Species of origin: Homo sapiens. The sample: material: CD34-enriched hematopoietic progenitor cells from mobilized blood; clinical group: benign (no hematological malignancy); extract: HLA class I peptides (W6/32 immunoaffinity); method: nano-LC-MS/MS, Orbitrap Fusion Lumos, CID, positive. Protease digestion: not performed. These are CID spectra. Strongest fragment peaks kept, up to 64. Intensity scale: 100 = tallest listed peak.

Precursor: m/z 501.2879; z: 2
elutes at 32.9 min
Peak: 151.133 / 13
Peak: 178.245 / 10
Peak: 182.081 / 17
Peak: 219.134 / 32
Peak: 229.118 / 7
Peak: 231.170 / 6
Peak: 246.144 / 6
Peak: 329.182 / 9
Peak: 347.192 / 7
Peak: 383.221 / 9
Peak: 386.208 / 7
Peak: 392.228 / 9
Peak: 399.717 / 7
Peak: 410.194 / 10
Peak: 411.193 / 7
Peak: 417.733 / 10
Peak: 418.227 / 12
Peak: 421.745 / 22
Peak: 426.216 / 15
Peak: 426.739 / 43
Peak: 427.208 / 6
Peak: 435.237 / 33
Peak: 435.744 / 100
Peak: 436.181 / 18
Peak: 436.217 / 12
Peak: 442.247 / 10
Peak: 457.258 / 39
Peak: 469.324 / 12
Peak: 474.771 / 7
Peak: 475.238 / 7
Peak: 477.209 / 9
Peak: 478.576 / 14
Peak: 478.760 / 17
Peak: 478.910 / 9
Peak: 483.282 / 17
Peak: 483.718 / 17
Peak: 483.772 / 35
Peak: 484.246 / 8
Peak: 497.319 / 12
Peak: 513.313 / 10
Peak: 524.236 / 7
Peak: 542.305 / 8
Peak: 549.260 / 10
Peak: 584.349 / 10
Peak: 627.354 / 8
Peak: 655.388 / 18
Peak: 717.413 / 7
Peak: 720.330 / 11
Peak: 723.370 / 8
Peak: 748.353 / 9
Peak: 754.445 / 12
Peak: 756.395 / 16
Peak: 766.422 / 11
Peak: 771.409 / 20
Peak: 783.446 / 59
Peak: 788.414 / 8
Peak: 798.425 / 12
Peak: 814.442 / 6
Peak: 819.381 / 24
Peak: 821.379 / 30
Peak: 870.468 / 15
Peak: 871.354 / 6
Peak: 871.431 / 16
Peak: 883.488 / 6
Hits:
1. QRIVSAQSL, probability 0.90
Modifications: none
Molecular formula: C42H76N14O14
Matched intensity: 35%
Bonds covered: 6 of 8
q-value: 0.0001
Protein's organism: Homo sapiens
Stretches of unproven order: Q1-R2, I3-V4
What each peak is: y2 (219.134) | y3-H2O (329.182) | y3 (347.192) | b7-H2O^2 (383.221) | b7^2 (392.228) | y4 (418.227) | b8-H2O^2 (426.739) | b8^2 (435.744) | a4 (469.324) | b4 (497.319) | b5 (584.349) | b6 (655.388) | y7 (717.413) | b7-NH3 (766.422) | b7 (783.446)